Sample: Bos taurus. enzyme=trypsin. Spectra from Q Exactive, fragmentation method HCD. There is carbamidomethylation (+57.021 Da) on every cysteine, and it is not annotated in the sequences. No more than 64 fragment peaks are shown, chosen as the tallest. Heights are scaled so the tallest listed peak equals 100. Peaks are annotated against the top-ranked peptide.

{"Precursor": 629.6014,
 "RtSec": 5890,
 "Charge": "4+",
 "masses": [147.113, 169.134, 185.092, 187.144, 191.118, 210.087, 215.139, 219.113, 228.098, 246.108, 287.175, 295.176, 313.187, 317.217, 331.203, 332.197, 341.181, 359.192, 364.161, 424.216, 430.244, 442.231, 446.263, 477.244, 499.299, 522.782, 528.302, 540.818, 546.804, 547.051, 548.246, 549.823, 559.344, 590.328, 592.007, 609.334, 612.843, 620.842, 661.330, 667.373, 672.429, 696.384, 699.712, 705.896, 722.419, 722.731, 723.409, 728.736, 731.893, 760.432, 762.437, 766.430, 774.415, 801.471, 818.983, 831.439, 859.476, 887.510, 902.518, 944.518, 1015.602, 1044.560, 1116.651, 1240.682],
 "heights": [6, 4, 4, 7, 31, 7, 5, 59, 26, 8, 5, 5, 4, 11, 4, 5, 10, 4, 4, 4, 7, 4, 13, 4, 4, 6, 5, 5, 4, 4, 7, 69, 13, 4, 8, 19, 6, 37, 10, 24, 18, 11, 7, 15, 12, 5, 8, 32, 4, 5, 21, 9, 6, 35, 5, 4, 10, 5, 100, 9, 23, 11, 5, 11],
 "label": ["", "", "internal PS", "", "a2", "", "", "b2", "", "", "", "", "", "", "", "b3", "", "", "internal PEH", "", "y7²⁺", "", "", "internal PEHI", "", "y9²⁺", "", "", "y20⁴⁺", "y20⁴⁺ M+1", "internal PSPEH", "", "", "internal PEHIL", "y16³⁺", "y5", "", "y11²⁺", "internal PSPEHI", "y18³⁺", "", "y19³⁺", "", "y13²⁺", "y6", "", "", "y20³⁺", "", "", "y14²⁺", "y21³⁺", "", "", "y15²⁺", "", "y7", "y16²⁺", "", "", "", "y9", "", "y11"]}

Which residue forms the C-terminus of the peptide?
R = arginine.

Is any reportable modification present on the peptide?
None to report.

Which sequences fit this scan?
FALPSPEHILGLPVGQHIYLSAR
Estimated probability: 99%
Could also be: none found